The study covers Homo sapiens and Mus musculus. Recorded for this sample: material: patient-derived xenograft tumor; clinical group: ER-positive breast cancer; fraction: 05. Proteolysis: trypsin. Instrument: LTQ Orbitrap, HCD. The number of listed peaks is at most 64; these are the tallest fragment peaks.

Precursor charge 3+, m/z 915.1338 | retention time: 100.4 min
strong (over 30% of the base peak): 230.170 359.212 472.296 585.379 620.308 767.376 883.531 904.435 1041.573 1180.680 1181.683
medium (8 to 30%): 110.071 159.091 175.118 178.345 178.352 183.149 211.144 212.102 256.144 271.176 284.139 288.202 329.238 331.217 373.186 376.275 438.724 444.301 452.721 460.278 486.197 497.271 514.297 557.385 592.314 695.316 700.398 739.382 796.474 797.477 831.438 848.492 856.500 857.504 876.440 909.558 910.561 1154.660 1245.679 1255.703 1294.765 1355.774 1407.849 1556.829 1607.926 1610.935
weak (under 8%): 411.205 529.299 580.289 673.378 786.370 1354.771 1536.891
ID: [TMT6plex]-VMC[Carbamidomethyl]FHPWSDVTLPLMSVPEIR
Assignment confidence: secure
Also possible: none in contention
Modifications: a TMT 6/10/11-plex tag on the N-terminus and carbamidomethylation on C3; Formula: C122[13C]4H196N29[15N]O32S3; Mass error: -3.7 ppm; Bonds covered: 15 of 20; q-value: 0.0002; Stretches of unproven order: P6-W7, S8-D9, P13-L14, S16-V17, P18-E19
Fragment matches: 110.07: immonium H | 159.09: immonium W | 175.12: y1 | 230.17: whole tag | 271.18: y2-NH3 | 288.20: y2 | 329.24: b1 | 452.72: b5²⁺ | 460.28: b2 | 486.20: internal-PWSD | 497.27: y4-NH3 | 514.30: y4 | 592.31: a3 | 620.31: b3 | 695.32: b9²⁺ | 700.40: y6 | 739.38: a4 | 767.38: b4 | 786.37: b11-H2O²⁺ | 831.44: y7 | 876.44: a5 | 904.44: b5 | 1041.57: y9 | 1154.66: y10 | 1255.70: y11 | 1354.77: y12 | 1355.77: y12 M+1 | 1556.83: y14